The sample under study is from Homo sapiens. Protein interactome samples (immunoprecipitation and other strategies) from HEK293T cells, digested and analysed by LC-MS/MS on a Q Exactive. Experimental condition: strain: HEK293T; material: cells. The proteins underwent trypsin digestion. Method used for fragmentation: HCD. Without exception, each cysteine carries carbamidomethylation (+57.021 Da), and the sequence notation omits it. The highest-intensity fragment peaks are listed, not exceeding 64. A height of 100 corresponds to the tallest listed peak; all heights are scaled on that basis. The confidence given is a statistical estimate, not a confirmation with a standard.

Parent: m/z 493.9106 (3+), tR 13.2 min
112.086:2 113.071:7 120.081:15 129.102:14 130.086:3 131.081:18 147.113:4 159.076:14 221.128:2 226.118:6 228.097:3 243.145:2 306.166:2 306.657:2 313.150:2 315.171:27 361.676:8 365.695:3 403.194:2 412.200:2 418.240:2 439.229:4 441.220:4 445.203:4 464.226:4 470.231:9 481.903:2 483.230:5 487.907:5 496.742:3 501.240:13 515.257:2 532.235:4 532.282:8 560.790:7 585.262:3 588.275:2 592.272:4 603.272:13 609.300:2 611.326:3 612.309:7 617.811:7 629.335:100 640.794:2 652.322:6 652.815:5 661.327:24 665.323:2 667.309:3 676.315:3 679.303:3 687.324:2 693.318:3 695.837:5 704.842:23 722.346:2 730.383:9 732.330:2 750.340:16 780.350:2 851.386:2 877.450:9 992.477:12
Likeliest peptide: ASSNKDFTPNRDK (99%)
Modifications: none
Chemical formula: C61H98N20O23
Calculated monoisotopic mass: 1478.7114 Da
Error: -0.9 ppm
Intensity explained: 85%
Bonds covered: 11 of 12
From protein: E3 ubiquitin-protein ligase RBBP6 (RBBP6, Q7Z6E9)
Position in protein: 1461-1473
Organism: Homo sapiens
Measured neutral mass: 1478.710 Da
Stretches of unproven order: R11-D12
Fragment matches:
112.086 2 imm R-NH3
113.071 7 unknown
120.081 15 imm F
129.102 14 y_1-H2O
130.086 3 y_1-NH3
131.081 18 a_2
147.113 4 y_1
159.076 14 b_2
221.128 2 unknown
226.118 6 unknown
228.097 3 b_3-H2O
243.145 2 int(NK)
306.166 2 y_5-H2O^2
306.657 2 y_5-NH3^2
313.150 2 int(TPN)
315.171 27 y_5^2
361.676 8 unknown
365.695 3 y_6^2
403.194 2 unknown
412.200 2 unknown
418.240 2 y_3
439.229 4 y_7^2
441.220 4 y_11^3
445.203 4 int(SNKD)
464.226 4 unknown
470.231 9 b_5-H2O
481.903 2 unknown
483.230 5 int(PNRD)
487.907 5 precursor-H2O^3
496.742 3 y_8^2
501.240 13 unknown
515.257 2 y_4-NH3
532.235 4 unknown
532.282 8 y_4
560.790 7 y_9^2
585.262 3 b_6-H2O
588.275 2 unknown
592.272 4 unknown
603.272 13 b_6
609.300 2 y_10-NH3^2
611.326 3 y_5-H2O
612.309 7 y_5-NH3
617.811 7 y_10^2
629.335 100 y_5
640.794 2 unknown
652.322 6 y_11-H2O^2
652.815 5 y_11-NH3^2
661.327 24 y_11^2
665.323 2 unknown
667.309 3 b_12^2
676.315 3 unknown
679.303 3 unknown
687.324 2 unknown
693.318 3 unknown
695.837 5 y_12-H2O^2
704.842 23 y_12^2
722.346 2 a_7
730.383 9 y_6
732.330 2 b_7-H2O
750.340 16 b_7
780.350 2 unknown
851.386 2 b_8
877.450 9 y_7
992.477 12 y_8